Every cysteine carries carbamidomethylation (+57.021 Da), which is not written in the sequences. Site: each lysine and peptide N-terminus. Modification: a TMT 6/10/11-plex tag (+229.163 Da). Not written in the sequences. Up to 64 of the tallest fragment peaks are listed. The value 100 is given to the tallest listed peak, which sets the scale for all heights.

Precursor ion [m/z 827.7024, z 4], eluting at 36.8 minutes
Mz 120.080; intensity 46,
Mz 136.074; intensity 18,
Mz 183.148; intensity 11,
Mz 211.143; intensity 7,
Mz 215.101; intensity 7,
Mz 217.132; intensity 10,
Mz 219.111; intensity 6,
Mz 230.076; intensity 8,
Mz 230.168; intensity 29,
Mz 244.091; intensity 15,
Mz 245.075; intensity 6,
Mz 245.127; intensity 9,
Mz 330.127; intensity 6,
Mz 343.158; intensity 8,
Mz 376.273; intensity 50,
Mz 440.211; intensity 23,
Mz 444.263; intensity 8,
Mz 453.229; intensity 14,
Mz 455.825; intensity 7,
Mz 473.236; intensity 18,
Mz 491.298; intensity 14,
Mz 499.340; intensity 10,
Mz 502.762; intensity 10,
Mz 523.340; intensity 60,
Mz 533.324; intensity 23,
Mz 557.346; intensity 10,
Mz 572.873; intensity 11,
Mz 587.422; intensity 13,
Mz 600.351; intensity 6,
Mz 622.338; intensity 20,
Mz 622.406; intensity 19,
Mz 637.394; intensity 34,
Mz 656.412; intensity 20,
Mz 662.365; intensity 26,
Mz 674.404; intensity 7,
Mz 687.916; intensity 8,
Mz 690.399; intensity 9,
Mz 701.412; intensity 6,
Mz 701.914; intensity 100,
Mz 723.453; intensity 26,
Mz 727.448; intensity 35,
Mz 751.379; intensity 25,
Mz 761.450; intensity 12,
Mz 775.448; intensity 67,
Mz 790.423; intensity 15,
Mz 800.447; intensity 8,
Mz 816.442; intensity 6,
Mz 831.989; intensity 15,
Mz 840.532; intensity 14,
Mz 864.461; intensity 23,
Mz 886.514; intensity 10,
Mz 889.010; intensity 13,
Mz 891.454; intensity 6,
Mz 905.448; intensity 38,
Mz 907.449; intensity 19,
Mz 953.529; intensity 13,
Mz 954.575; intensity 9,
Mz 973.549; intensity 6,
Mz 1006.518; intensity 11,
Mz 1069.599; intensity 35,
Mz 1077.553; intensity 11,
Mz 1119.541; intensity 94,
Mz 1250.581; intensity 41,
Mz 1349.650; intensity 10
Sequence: KPLISFEEFINEPLNDVLEMDK (99%)
Mods: only the fixed ones; Calculated monoisotopic mass: 3306.8030 Da; Precursor mass error: -6.8 ppm; Bond coverage: 15 of 21; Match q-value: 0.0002; Neutral mass: 3306.780 Da
Fragment matches:
imm F	120.080
cleaved tag	230.168
internal LND	343.158
y_1	376.273
internal PLND	440.211
b_4++	455.825
internal VLEM	473.236
y_2	491.298
b_5++	499.340
b_6++	572.873
b_1	587.422
y_3	622.338
b_7++	637.394
b_8++	701.914
y_4	751.379
b_9++	775.448
b_10++	831.989
y_5	864.461
b_11++	889.010
b_12++	953.529

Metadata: The digestion used trypsin. The spectra were recorded with HCD fragmentation.